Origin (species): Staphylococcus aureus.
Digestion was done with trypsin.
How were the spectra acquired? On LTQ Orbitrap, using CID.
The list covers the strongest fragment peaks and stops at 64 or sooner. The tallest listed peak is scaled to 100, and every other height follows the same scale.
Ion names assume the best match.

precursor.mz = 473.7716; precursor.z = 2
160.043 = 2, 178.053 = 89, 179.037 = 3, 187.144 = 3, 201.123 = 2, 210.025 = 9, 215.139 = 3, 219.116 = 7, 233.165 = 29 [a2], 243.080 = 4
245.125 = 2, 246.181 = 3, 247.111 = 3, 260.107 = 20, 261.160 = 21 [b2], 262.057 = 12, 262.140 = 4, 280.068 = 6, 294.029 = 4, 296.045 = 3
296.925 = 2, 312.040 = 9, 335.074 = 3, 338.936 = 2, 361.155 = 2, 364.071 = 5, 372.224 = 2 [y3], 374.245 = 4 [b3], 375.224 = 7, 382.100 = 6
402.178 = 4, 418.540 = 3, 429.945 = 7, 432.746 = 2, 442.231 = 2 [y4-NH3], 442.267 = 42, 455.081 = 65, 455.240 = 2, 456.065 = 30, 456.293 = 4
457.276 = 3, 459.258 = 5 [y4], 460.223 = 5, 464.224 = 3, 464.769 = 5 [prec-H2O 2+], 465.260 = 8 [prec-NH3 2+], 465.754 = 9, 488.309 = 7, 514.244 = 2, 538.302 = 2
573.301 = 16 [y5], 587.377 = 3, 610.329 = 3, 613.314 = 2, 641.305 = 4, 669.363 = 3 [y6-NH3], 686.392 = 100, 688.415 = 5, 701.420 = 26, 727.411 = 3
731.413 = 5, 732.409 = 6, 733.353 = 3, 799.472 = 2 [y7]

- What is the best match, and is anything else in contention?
  FILNSPQK, probability 98%

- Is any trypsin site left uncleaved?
  None present.

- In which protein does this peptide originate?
  MurR/RpiR family transcriptional regulator (GQX37_01915, A0A850FWX3), residues 25 to 32 (shared; other genes: 2).

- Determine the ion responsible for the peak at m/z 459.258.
  That's y4 at m/z 459.258, in other words the last 4 residues (SPQK), charge 1+.